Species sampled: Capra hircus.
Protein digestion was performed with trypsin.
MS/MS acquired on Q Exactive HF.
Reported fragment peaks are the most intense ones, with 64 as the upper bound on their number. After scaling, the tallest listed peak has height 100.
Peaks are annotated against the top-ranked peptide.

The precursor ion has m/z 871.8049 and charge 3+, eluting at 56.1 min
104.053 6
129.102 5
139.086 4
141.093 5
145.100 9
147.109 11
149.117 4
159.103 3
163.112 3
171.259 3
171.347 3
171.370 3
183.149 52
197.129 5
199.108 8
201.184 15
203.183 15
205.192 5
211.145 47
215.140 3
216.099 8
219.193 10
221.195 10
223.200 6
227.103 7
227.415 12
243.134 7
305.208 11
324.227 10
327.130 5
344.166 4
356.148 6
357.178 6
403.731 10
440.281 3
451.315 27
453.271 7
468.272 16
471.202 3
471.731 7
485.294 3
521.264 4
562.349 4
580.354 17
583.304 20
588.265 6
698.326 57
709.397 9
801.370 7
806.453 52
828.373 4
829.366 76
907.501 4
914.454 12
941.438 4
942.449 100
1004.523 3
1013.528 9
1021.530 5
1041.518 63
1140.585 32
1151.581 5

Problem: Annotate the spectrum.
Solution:
451.315 → y1 +K(itraq8)
580.354 → y2 +E
709.397 → y3 +E
806.453 → y4 +P
403.731 → y4²⁺
907.501 → y5 +T
1021.530 → y6 +N
468.272 → b1 +(itraq8)-Y
583.304 → b2 +D
698.326 → b3 +D
829.366 → b4 +M
942.449 → b5 +L
1041.518 → b6 +V
1140.585 → b7 +V
562.349 → y2-H2O
1004.523 → y6-NH3
440.281 → a1
801.370 → a4
914.454 → a5
1013.528 → a6
183.149 → internal PI-CO
197.129 → internal VP
199.108 → internal TP
211.145 → internal PI
215.140 → internal IE-CO
227.103 → internal PE
243.134 → internal IE
324.227 → internal PII
453.271 → internal PIIE
104.053 → imm(M)

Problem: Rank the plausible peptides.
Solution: (itraq8)-YDDMLVVPIIENTPEEK(itraq8)
Match confidence: 0.99

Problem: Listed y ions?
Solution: y1, y2, y3, y4, y5 and y6.

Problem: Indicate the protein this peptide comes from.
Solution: Methylthioribulose-1-phosphate dehydratase (APIP, A0A452G4N6), residues 155 to 171.

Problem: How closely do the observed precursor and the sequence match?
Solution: m/z calculated: 871.8029. Resulting error: +2.3 ppm.

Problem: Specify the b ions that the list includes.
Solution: b1, b2, b3, b4, b5, b6 and b7.